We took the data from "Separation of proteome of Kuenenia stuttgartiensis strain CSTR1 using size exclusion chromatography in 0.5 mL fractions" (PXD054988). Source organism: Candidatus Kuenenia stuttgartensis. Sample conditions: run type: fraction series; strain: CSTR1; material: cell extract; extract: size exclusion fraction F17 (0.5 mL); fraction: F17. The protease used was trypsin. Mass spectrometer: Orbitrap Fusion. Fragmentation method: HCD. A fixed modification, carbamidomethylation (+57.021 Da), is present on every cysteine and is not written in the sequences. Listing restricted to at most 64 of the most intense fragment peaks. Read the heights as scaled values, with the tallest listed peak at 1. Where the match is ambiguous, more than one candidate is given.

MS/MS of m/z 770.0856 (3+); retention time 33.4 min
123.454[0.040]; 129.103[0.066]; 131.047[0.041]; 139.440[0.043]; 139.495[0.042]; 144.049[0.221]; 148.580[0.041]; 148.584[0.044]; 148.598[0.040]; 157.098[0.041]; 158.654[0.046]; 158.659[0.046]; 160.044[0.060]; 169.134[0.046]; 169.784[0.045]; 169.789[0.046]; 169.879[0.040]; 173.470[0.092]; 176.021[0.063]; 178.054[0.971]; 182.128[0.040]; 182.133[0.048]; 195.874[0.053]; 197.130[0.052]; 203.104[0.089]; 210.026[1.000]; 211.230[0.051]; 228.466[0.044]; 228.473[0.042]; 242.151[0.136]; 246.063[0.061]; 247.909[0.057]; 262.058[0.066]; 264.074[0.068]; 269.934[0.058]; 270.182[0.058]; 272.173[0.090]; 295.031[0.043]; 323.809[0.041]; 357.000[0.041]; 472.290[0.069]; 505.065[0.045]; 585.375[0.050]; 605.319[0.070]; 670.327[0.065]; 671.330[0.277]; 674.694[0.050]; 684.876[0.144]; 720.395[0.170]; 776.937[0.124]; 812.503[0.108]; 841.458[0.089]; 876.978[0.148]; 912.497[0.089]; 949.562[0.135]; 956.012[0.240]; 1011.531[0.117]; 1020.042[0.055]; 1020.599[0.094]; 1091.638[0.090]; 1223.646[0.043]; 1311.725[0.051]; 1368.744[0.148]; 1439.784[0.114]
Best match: GVIQSAAELAGGYAAHNLLSLPR
P(correct): 99%
Modifications: none
Mass error: +0.6 ppm
Cleavages seen: 17 of 22
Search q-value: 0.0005
From protein: Nitrite:nitrate oxidoreductase subunit gamma (narI, A0A6G7GKX0)
Location: 206-228
Protein's organism: Kuenenia stuttgartiensis
Residues the ladder does not order: G1-V2, G12-Y13, N17-L18, S20-L21, P22-R23
Labelled peaks:
- a2, 129.103
- b2, 157.098
- int LAG, 242.151
- b3, 270.182
- y2, 272.173
- y4, 472.290
- y5, 585.375
- y13++, 684.876
- y14++, 720.395
- y15++, 776.937
- y7, 812.503
- y16++, 841.458
- y17++, 876.978
- y18++, 912.497
- y8, 949.562
- y19++, 956.012
- y20-NH3++, 1011.531
- y20++, 1020.042
- y9, 1020.599
- y10, 1091.638
- y12, 1311.725
- y13, 1368.744
- y14, 1439.784